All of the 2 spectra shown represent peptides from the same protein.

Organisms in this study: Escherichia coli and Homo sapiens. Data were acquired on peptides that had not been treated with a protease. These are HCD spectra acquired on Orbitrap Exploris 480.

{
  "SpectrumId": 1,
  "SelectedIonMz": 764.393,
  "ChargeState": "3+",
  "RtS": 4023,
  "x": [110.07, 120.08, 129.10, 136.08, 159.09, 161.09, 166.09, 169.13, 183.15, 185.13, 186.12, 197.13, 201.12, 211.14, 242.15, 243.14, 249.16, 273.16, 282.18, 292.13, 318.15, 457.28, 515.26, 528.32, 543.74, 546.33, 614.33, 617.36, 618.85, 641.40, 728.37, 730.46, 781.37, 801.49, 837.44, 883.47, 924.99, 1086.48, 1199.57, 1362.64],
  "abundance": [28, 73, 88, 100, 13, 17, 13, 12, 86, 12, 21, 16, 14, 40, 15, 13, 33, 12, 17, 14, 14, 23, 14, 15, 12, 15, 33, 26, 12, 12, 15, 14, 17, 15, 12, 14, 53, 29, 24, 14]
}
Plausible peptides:
- SRGDVVNQDDLYQALASGKIAA (very strong, 99%)
Assigned peaks: immonium Y (136.08); y2 (161.09); internal SGK (273.16); b5 (515.26); y6-H2O (528.32); b10²⁺ (543.74); y6 (546.33); b6 (614.33); y7 (617.36); b7 (728.37); y8 (730.46); b14²⁺ (781.37); y9 (801.49); b10 (1086.48); b11 (1199.57); b12 (1362.64)

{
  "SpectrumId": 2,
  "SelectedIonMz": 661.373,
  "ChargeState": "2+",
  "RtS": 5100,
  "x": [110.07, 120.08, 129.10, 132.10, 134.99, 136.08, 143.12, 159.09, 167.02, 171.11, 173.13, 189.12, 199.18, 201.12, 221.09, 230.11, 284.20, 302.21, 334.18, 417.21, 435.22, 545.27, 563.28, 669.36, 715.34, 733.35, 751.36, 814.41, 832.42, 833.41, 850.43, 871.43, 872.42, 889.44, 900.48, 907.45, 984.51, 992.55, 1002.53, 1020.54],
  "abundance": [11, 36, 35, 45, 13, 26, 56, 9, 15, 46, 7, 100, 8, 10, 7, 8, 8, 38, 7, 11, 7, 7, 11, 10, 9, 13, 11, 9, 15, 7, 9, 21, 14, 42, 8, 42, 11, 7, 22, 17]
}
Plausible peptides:
- YGLTQSTVGIIGL (very strong, 99%)
Assigned peaks: y1 (132.10); immonium Y (136.08); y2-H2O (171.11); internal TV-CO (173.13); y2 (189.12); internal TV (201.12); b2 (221.09); internal TQ (230.11); y3-H2O (284.20); y3 (302.21); b3 (334.18); b4-H2O (417.21); b4 (435.22); b5-H2O (545.27); b5 (563.28); b7-H2O (733.35); b7 (751.36); b8-H2O (832.42); b8-NH3 (833.41); b8 (850.43); b9-H2O (889.44); b9 (907.45); a10 (992.55); b10-H2O (1002.53); b10 (1020.54)

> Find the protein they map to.
Glyoxylate reductase/hydroxypyruvate reductase (GRHPR, Q9UBQ7, Homo sapiens).

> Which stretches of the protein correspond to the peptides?
YGLTQSTVGIIGL (149-161), SRGDVVNQDDLYQALASGKIAA (244-265).

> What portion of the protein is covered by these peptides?
Sequence coverage: 35/328 residues, 11%.